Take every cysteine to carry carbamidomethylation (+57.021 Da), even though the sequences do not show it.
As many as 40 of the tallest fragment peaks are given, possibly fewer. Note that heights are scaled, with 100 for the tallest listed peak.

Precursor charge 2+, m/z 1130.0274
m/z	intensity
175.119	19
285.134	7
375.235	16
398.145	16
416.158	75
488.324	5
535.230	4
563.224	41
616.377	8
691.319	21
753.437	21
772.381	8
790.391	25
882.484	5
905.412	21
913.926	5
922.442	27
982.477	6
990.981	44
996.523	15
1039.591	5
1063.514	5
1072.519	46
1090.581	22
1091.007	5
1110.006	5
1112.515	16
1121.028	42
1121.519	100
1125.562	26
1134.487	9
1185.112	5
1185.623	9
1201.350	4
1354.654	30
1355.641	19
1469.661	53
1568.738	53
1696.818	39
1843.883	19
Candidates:
1) DYHFKVDNDENEHQLSLR | 0.99
Modified residues: none | Molecular formula: C97H143N29O34 | Calculated mass: 2258.0352 Da | Error: +2.2 ppm | Bonds covered: 15 of 17 | From protein: Nucleophosmin (Npm1, Q61937) | Position in protein: 28-45 | Organism: Mus musculus | Neutral mass: 2258.040 Da
Peak labels:
- y1, 175.119
- int(HF), 285.134
- y3, 375.235
- b3-H2O, 398.145
- b3, 416.158
- y4, 488.324
- a4, 535.230
- b4, 563.224
- y5, 616.377
- b5, 691.319
- y6, 753.437
- b6-H2O, 772.381
- b6, 790.391
- y7, 882.484
- b7, 905.412
- y15-NH3++, 913.926
- y15++, 922.442
- y16-NH3++, 982.477
- y16++, 990.981
- y8, 996.523
- y17-H2O++, 1063.514
- y17++, 1072.519
- p-H2O++, 1121.028
- p-NH3++, 1121.519
- y9, 1125.562
- b9, 1134.487
- y11, 1354.654
- y12, 1469.661
- y13, 1568.738
- y14, 1696.818
- y15, 1843.883

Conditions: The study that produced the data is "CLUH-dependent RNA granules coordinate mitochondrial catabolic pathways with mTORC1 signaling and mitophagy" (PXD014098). Material from Mus musculus was analysed. Protease used: trypsin. Instrument: Q Exactive, HCD.